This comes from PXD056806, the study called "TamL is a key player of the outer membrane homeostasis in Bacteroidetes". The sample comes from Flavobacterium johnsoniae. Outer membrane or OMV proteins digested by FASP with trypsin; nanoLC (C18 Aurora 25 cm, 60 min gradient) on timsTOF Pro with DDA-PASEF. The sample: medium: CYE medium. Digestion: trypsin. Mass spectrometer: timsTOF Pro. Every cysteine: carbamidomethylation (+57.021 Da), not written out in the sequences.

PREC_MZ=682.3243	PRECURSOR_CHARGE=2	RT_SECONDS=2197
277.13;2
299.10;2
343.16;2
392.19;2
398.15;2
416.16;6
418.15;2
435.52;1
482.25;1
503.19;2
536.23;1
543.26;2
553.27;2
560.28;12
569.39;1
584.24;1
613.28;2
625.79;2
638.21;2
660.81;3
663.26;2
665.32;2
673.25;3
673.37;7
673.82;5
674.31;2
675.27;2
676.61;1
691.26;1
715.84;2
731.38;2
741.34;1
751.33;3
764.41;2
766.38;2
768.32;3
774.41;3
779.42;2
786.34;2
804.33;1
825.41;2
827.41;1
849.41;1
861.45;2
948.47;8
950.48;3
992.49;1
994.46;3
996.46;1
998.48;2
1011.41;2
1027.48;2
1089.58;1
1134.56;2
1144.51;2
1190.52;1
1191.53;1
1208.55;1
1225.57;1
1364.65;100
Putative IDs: {"NDWSSTLPSSNR": "very likely, 90%"}
Modifications: none
Theoretical neutral mass: 1362.6164 Da
Mass error: +12.9 ppm
Matched intensity: 22%
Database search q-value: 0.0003
From protein: TonB-linked outer membrane protein, SusC/RagA family (SAMN05444388_11434, A0A1M5UKU0)
Residues: 617-628
Fragment ions:
| m/z | ion |
|---|---|
| 398.15 | b3-H2O |
| 416.16 | b3 |
| 503.19 | b4 |
| 543.26 | y5-NH3 |
| 560.28 | y5 |
| 673.25 | b6-H2O |
| 673.37 | y6 |
| 691.26 | b6 |
| 774.41 | y7 |
| 786.34 | b7-H2O |
| 861.45 | y8 |
| 948.47 | y9 |
| 1134.56 | y10 |